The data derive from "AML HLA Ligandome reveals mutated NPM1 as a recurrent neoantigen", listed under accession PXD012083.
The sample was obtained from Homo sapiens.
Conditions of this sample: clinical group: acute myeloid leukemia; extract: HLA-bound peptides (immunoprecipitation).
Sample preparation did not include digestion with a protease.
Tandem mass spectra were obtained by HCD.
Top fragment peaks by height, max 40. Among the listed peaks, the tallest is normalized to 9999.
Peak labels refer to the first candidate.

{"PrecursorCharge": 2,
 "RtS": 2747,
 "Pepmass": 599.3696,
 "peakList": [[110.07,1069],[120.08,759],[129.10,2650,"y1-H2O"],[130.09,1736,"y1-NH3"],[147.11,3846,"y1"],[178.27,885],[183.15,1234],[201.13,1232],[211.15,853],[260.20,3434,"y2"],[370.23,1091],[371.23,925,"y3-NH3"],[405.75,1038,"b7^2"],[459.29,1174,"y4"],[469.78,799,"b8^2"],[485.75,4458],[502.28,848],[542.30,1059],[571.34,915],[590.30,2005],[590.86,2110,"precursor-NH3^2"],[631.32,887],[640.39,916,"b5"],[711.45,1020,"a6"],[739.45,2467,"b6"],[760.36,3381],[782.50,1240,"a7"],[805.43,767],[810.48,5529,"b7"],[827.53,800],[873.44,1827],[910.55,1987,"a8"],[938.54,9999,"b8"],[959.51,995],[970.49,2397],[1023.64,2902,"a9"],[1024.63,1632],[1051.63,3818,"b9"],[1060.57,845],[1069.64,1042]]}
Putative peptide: LLREQVAQLK
Match confidence: 0.99
Mass error: +0.5 ppm
Intensity explained: 61%
Measured neutral mass: 1196.725 Da
Stretches of unproven order: L1-Q5